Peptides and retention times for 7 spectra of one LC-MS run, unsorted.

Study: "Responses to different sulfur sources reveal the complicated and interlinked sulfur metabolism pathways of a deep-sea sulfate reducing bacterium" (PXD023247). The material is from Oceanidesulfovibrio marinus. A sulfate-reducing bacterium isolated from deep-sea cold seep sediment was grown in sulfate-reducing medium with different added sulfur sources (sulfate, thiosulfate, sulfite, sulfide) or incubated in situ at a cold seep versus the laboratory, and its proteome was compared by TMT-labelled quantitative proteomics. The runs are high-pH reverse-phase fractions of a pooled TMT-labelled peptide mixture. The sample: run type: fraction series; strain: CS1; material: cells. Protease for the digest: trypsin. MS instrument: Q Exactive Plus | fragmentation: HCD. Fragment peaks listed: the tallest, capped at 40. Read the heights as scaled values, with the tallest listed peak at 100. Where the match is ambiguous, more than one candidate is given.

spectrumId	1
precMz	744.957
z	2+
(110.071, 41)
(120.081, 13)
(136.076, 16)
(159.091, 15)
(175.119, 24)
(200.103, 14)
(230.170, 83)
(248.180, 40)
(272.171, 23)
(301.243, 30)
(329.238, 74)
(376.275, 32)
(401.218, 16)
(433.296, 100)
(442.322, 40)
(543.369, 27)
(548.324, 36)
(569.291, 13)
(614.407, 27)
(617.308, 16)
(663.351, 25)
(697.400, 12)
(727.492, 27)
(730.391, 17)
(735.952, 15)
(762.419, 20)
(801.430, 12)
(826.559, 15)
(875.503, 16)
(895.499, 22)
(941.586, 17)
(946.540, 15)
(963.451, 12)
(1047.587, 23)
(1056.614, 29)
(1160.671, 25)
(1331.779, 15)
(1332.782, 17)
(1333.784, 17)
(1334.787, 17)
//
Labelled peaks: y_1 at 376.275, y_2 at 433.296, y_3 at 548.324, y_4 at 663.351, y_5 at 762.419, y_6 at 875.503, y_7 at 946.540, y_8 at 1047.587, y_9 at 1160.671, b_1 at 329.238, b_2 at 442.322, b_3 at 543.369, b_4 at 614.407, b_5 at 727.492, b_6 at 826.559, b_7 at 941.586, b_8 at 1056.614, a_1 at 301.243, prec-H2O++ at 735.952, cleaved tag at 230.170
Peptide candidates: {"[TMT6plex]-VLTALVN[Deamidated]DGK[TMT6plex]": "99%"}
Elution time: 45.9 minutes

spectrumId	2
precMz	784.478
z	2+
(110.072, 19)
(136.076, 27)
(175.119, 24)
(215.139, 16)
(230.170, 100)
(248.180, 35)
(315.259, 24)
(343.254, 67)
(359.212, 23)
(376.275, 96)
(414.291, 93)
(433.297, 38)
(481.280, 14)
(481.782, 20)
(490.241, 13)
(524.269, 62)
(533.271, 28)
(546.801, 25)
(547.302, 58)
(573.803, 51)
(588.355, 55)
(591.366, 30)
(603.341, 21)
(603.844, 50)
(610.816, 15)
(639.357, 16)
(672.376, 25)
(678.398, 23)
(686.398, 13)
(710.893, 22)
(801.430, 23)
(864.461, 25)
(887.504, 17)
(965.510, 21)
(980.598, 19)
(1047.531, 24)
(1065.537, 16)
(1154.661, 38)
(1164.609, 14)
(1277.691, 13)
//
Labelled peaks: y_1 at 376.275, y_3 at 588.355, y_6 at 887.504, y_9 at 1154.661, b_1 at 343.254, b_2 at 414.291, b_8 at 980.598, a_1 at 315.259, cleaved tag at 230.170
Peptide candidates: {"[TMT6plex]-IAPGIGLEPDK[TMT6plex]": "99%"}
Elution time: 41.0 minutes

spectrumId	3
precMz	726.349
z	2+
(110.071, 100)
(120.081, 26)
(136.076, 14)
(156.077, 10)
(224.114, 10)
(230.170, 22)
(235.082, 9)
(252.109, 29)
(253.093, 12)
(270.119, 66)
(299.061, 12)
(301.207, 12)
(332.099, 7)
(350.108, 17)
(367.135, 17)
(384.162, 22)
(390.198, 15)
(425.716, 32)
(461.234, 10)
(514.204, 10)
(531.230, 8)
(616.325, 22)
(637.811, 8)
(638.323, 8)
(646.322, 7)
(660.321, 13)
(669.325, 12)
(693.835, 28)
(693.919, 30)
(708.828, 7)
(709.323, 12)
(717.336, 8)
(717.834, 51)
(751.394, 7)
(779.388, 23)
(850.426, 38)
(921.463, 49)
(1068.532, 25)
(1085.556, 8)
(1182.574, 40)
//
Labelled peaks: y_2 at 270.119, y_3 at 384.162, y_4 at 531.230, b_1 at 301.207, b_5 at 616.325, b_6 at 779.388, b_7 at 850.426, b_8 at 921.463, b_9 at 1068.532, b_10 at 1182.574, b_11++ at 660.321, y_2-H2O at 252.109, y_2-NH3 at 253.093, y_3-NH3 at 367.135, y_4-NH3 at 514.204, a_6 at 751.394, prec-H2O++ at 717.336, prec-NH3++ at 717.834, imm(H) at 110.071, imm(F) at 120.081, imm(Y) at 136.076, cleaved tag at 230.170
Peptide candidates: {"[TMT6plex]-ASGGNYAAFNHN": "99%"}
Elution time: 17.1 minutes

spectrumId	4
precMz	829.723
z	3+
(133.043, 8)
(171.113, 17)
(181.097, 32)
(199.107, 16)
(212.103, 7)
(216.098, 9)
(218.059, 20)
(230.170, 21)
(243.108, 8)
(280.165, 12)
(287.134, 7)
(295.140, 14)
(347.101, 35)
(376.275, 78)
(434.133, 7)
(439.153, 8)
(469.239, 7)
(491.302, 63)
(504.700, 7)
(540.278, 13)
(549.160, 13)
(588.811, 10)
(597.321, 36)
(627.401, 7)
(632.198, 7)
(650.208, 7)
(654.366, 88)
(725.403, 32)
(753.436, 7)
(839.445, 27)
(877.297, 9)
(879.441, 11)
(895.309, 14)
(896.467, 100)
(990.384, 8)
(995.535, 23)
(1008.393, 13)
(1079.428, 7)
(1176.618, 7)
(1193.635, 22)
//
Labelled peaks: y_1 at 376.275, y_2 at 491.302, y_3 at 654.366, y_4 at 725.403, y_5 at 839.445, y_6 at 896.467, y_7 at 995.535, y_9 at 1193.635, y_9++ at 597.321, b_2 at 218.059, b_3 at 347.101, b_4 at 434.133, b_5 at 549.160, b_6 at 650.208, b_9 at 895.309, b_10 at 1008.393, b_11 at 1079.428, y_6-NH3 at 879.441, y_8-NH3++ at 540.278, y_9-NH3 at 1176.618, y_9-NH3++ at 588.811, b_6-H2O at 632.198, b_9-H2O at 877.297, b_10-H2O at 990.384, a_1 at 133.043, int. GI at 171.113, int. PT-H2O at 181.097, int. PT at 199.107, int. NP at 212.103, int. TN at 216.098, int. GNA at 243.108, int. ATN at 287.134, int. PTVGN at 469.239, cleaved tag at 230.170
Peptide candidates: {"C[Carbamidomethyl]GESDTTSGIATNPTVGNAYDK[TMT6plex]": "99%"}
Elution time: 24.9 minutes

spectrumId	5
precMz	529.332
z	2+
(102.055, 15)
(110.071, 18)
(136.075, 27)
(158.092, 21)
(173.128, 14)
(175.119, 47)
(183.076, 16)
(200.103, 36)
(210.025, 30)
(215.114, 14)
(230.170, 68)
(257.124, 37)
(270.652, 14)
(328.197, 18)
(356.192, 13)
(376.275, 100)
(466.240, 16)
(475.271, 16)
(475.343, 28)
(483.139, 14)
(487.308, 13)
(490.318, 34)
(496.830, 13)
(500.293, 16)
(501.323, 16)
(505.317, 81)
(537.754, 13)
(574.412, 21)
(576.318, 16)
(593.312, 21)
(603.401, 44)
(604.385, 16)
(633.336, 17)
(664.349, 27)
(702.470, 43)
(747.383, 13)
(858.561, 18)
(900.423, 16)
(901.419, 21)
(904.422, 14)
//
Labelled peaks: y_1 at 376.275, y_2 at 490.318, y_3 at 603.401, y_4 at 702.470, y_6 at 858.561, b_2 at 200.103, b_3 at 257.124, b_4 at 356.192, b_2-NH3 at 183.076, a_4 at 328.197, cleaved tag at 230.170
Peptide candidates: {"AQGVVLNK[TMT6plex]": "99%"}
Elution time: 19.6 minutes

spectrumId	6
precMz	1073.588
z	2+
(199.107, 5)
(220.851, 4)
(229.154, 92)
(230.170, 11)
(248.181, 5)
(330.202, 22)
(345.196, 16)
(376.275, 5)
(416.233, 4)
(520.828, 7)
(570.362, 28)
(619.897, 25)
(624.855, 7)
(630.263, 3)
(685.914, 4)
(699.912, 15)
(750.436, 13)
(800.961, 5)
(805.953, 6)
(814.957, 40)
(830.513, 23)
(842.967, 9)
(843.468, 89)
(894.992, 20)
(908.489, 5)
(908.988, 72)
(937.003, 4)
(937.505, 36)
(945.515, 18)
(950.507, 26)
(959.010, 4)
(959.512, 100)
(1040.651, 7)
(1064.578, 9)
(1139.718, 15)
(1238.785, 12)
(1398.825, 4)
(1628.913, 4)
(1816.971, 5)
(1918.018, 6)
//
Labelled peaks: y_2 at 229.154, y_3 at 330.202, b_1 at 345.196, b_2 at 416.233, b_4 at 830.513, b_6 at 1040.651, b_7 at 1139.718, b_8 at 1238.785, b_8++ at 619.897, b_9 at 1398.825, b_9++ at 699.912, b_10++ at 750.436, b_11 at 1628.913, b_11++ at 814.957, b_12++ at 843.468, b_13 at 1816.971, b_13++ at 908.988, b_14 at 1918.018, b_14++ at 959.512, b_11-H2O++ at 805.953, b_14-H2O++ at 950.507, prec-H2O++ at 1064.578, int. TP at 199.107, cleaved tag at 230.170
Peptide candidates: {"[TMT6plex]-DAGK[TMT6plex]PLVVC[Carbamidomethyl]TEGMTPL": "99%"}
Elution time: 46.0 minutes

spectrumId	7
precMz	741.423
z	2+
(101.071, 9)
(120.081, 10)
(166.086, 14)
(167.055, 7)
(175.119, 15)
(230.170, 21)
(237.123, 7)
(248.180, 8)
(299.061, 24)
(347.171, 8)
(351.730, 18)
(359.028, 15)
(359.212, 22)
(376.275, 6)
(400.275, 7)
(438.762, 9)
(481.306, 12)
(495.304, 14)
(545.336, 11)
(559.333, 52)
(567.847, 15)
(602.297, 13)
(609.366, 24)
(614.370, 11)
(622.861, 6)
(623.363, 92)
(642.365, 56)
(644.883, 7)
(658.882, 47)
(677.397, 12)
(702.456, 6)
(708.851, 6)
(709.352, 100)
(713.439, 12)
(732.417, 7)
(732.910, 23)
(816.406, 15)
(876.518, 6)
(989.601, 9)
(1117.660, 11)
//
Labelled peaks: y_1 at 166.086, y_2 at 237.123, b_2 at 702.456, b_4 at 876.518, b_4++ at 438.762, b_5 at 989.601, b_5++ at 495.304, b_6 at 1117.660, b_6++ at 559.333, b_7++ at 623.363, b_8++ at 658.882, y_3-H2O at 347.171, prec-H2O++ at 732.417, prec-NH3++ at 732.910, imm(Q) at 101.071, imm(F) at 120.081, cleaved tag at 230.170
Peptide candidates: {"[TMT6plex]-K[TMT6plex]DSSIQQAF": "99%"}
Elution time: 28.7 minutes